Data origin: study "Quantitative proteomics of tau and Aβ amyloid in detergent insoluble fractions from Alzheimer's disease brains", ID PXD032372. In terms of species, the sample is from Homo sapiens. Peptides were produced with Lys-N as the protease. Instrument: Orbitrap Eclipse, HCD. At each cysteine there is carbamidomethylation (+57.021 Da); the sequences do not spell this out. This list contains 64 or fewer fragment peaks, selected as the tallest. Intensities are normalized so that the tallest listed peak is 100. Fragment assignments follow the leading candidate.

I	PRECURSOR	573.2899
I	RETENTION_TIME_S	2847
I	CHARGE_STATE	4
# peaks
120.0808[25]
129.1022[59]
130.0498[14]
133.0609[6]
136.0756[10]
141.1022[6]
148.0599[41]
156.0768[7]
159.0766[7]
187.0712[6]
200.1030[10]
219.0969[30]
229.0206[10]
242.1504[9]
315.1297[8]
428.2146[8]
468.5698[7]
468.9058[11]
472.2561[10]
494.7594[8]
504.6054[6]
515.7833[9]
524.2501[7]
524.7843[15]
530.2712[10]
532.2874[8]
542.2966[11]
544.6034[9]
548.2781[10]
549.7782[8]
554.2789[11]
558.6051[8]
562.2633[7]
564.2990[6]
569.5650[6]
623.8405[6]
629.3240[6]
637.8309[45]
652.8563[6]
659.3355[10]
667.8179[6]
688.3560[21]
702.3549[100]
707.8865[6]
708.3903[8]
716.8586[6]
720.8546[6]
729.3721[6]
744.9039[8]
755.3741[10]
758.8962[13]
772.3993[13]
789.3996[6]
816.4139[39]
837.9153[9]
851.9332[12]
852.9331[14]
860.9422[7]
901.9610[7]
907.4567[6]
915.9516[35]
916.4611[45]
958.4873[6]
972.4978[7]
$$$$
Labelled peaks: y1 +E (148.0599); y2 +A (219.0969); y6 (659.3355); b9(2+) (524.7843); b11(2+) +PE (637.8309); b12(2+) +E (702.3549); b12(3+) (468.5698); b13(2+) +I (758.8962); b14(2+) +D (816.4139); b14(3+) (544.6034); b15(2+) +A (851.9332); b16(2+) +Q (915.9516); b17(2+) +L (972.4978); y1-18 (130.0498); b8-18(2+) (472.2561); b9-18(2+) (515.7833); b10-18(2+) (564.2990); b11-17(2+) (629.3240); int. DA-28 (159.0766); int. DA (187.0712); int. AQ (200.1030); int. QL (242.1504); int. DAQ (315.1297); int. IDAQ (428.2146); imm Y (136.0756); b12(3+) isotope (468.9058); b16(2+) isotope (916.4611)
Candidate peptides:
* KGRARQYTSPEEIDAQLQAE, high
Monoisotopic mass: 2289.1349 Da; Species: Homo sapiens